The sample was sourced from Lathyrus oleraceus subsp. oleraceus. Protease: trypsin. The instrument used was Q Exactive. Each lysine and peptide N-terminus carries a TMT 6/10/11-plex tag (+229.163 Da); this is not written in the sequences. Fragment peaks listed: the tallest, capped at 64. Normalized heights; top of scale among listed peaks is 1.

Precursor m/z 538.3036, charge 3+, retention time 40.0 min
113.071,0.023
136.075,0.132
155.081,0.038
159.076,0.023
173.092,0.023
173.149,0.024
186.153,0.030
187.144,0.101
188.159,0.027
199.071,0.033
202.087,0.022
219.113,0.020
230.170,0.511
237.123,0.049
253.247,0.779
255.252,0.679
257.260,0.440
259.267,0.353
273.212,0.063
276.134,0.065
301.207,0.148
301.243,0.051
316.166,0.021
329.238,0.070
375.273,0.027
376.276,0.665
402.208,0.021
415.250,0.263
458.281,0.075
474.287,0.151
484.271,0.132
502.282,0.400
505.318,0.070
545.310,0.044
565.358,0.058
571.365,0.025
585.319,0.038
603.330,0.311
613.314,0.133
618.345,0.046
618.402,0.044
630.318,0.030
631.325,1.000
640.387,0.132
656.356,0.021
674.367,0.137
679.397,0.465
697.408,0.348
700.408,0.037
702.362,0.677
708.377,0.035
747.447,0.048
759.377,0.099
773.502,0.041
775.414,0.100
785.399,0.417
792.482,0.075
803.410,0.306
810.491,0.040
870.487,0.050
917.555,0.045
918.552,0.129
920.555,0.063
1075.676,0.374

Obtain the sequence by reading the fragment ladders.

In neutral form, the 3+ precursor at m/z 538.3036 has a mass of 1611.889 Da.

From a start of water plus a proton (19.018), the y ions read from the C-terminal end:
y1 376.276: +357.258 = K(+229.16)
y3 640.387: +264.111 = perhaps T + Y (order unknown)
y4 697.408: +57.021 = G
y5 810.491: +113.083 = L/I
Step from the last y ion to MH+: 802.41 = a gap, left open

Series: b; read from: N-terminus; start: a proton (1.007):
b1 301.207: +300.200 = A with the terminal +229.16
b2 415.250: +114.043 = N
b3 502.282: +87.032 = S
b4 631.325: +129.043 = E
b5 702.362: +71.037 = A
b6 803.410: +101.048 = T

Reading, N- to C-terminus: ANSEATLG(264.111 Da)K (unresolved stretches are given as masses). L is written for L/I.

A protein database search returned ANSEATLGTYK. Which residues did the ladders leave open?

264.111 Da is TY, whose residues add up to 264.111.
Whole peptide: calculated 1611.887 Da, measured 1611.889.

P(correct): 0.99
Annotation:
136.075	imm Y
155.081	int. AT-18
159.076	int. GT
173.092	int. AT
230.170	whole tag
273.212	a1
301.207	b1
376.276	y1
415.250	b2
474.287	a3
484.271	b3-18
502.282	b3
603.330	a4
613.314	b4-18
631.325	b4
640.387	y3
674.367	a5
679.397	y4-18
697.408	y4
702.362	b5
775.414	a6
785.399	b6-18
792.482	y5-18
803.410	b6
810.491	y5